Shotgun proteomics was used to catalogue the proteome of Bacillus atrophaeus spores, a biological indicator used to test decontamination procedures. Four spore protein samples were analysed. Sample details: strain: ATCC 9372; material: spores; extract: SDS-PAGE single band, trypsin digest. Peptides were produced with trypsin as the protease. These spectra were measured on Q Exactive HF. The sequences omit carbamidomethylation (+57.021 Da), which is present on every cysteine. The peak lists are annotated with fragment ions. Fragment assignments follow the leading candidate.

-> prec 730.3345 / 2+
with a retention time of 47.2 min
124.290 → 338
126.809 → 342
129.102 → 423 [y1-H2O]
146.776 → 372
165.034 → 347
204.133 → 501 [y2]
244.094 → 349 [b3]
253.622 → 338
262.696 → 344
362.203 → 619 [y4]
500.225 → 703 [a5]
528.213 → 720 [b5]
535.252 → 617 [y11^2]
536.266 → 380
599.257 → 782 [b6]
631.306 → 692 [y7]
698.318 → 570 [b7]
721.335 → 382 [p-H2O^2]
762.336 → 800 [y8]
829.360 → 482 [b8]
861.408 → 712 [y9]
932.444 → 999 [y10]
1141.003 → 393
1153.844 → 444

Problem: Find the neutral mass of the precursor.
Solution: Applying (m/z − 1.00728) × 2 yields 1458.654 Da.

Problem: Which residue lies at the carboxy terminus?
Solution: Lysine, K.

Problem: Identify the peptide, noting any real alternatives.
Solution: GGEFHAVMGPN(deam)GTGK (confidence 0.98)

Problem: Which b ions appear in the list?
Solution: b3, b5, b6, b7 and b8.

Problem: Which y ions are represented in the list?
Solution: y2, y4, y7, y8, y9, y10 and y11.

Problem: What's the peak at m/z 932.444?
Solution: m/z: 932.444 | Ion: y10 | Description: the last 10 residues (AVMGPNGTGK), charge 1+